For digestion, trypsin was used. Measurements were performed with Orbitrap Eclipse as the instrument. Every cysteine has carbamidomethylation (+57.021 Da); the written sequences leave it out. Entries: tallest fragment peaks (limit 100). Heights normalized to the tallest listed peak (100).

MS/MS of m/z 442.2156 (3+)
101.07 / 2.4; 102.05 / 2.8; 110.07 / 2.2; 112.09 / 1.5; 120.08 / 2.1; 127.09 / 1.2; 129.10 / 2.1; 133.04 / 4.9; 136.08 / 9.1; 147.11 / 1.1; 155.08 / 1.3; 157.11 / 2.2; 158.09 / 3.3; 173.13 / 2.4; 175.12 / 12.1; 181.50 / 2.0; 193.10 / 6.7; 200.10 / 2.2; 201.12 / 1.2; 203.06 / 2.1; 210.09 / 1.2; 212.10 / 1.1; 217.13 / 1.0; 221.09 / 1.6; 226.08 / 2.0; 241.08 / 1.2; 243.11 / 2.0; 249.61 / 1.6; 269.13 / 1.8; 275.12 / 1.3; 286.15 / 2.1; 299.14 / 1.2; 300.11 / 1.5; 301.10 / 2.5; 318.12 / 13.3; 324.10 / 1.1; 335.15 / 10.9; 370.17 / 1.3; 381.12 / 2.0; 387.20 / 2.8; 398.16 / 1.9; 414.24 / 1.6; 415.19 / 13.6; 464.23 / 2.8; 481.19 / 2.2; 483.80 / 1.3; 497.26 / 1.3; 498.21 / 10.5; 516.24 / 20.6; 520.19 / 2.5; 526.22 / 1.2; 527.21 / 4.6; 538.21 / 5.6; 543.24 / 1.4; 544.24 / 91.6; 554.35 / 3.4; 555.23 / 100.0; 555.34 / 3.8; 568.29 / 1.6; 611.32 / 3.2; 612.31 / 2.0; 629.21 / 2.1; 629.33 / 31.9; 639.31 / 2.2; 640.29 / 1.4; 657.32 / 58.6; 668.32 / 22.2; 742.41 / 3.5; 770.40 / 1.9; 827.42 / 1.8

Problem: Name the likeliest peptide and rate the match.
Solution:
* REEELIGYCR, probability 0.99

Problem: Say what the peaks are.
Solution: [(102.05, "imm E"), (112.09, "imm R-NH3"), (133.04, "imm C(cam)"), (136.08, "imm Y"), (157.11, "y1-H2O"), (158.09, "y1-NH3"), (175.12, "y1"), (193.10, "GY-CO internal"), (221.09, "GY internal"), (249.61, "y3^2+"), (269.13, "b2-NH3"), (286.15, "b2"), (318.12, "y2-NH3"), (324.10, "YC internal"), (335.15, "y2"), (381.12, "GYC internal"), (387.20, "a3"), (398.16, "b3-NH3"), (415.19, "b3"), (481.19, "y3-NH3"), (498.21, "y3"), (516.24, "a4"), (526.22, "b4-H2O"), (527.21, "b4-NH3"), (538.21, "y4-NH3"), (544.24, "b4"), (555.23, "y4"), (629.33, "a5"), (639.31, "b5-H2O"), (640.29, "b5-NH3"), (657.32, "b5"), (668.32, "y5"), (742.41, "a6"), (770.40, "b6"), (827.42, "b7")]

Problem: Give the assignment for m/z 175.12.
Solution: The peak at m/z 175.12 comes from y1, that is, the last residue (R), charge 1+.

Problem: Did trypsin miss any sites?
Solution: It contains 1, located after R1.

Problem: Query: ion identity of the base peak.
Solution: The ion at m/z 555.23 is y4, corresponding to the last 4 residues (GYCR), charge 1+.